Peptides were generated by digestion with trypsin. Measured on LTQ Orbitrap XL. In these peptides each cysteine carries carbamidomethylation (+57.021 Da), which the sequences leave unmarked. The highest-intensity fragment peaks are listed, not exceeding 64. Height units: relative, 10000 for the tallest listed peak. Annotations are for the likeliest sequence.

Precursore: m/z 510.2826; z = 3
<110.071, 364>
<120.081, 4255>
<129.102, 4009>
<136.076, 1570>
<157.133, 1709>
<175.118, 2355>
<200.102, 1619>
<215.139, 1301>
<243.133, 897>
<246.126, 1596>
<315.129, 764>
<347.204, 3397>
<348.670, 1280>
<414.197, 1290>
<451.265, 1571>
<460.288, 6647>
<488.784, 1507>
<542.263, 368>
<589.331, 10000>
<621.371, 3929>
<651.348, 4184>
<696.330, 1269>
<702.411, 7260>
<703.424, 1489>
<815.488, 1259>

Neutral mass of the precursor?
From (m/z − 1.00728) × 3 we get 1527.826 Da.

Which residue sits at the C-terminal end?
Arginine, i.e. R.

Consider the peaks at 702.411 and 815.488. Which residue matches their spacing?
Taking the difference yields 113.077, in agreement with leucine or isoleucine (L/I), residue mass 113.084.

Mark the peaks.
175.118 is y(1); 200.102 is b(2); 215.139 is TL internal; 243.133 is LE internal; 315.129 is b(3); 347.204 is y(3); 414.197 is b(4); 460.288 is y(4); 542.263 is b(5); 589.331 is y(5); 696.330 is b(7)-H2O; 702.411 is y(6); 815.488 is y(7)

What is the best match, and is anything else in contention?
AQDVQATLLELTAR [0.99]

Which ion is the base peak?
m/z 589.331, ion y(5), the last 5 residues (ELTAR), charge 1+.

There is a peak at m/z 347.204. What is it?
mz=347.204; ion=y(3); description=the last 3 residues (TAR), charge 1+